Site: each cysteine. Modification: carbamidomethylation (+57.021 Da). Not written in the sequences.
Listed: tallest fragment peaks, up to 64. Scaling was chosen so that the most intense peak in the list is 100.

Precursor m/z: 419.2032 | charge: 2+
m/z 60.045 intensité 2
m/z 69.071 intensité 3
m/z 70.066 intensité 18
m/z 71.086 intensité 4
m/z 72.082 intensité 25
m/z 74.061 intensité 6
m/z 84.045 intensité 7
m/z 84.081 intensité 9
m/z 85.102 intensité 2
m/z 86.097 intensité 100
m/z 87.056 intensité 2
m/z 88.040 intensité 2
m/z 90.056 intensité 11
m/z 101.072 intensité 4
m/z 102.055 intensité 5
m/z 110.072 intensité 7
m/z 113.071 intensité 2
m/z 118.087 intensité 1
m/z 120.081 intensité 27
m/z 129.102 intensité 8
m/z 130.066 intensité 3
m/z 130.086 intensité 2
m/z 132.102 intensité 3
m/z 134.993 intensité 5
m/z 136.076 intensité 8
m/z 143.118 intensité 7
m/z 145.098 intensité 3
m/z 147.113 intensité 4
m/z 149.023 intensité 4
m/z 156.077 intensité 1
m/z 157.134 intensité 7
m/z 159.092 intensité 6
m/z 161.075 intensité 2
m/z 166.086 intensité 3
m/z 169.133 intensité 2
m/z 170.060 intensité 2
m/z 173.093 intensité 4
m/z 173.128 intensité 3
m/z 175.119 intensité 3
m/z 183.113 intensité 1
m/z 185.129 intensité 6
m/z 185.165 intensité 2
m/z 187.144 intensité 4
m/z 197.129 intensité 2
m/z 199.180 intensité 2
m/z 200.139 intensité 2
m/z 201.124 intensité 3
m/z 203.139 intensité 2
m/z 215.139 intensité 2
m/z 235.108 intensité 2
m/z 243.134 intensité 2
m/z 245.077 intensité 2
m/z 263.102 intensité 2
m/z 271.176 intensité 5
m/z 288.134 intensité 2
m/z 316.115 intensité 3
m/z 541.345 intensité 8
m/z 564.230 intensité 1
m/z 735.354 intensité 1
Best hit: TAFDEAIA 0.35
Annotation:
m/z 90.056: y1
m/z 203.139: y2
m/z 173.093: b2
m/z 564.230: b5
m/z 185.129: y2-H2O
m/z 74.061: a1
m/z 145.098: a2
m/z 235.108: internal FD-CO
m/z 245.077: internal DE
m/z 263.102: internal FD
m/z 316.115: internal DEA
m/z 84.045: imm. E-H2O
m/z 86.097: imm. L/I
m/z 88.040: imm. D
m/z 102.055: imm. E
m/z 120.081: imm. F

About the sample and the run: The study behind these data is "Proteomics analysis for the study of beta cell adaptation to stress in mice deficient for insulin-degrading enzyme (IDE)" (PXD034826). Organism(s): Mus musculus. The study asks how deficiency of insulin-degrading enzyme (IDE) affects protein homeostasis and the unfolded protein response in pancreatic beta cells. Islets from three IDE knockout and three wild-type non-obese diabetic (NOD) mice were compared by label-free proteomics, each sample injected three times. Digestion of the proteins employed trypsin. The measurements were made on timsTOF. Multiply charged fragments may be listed at their singly charged m/z, since the data were charge-deconvoluted.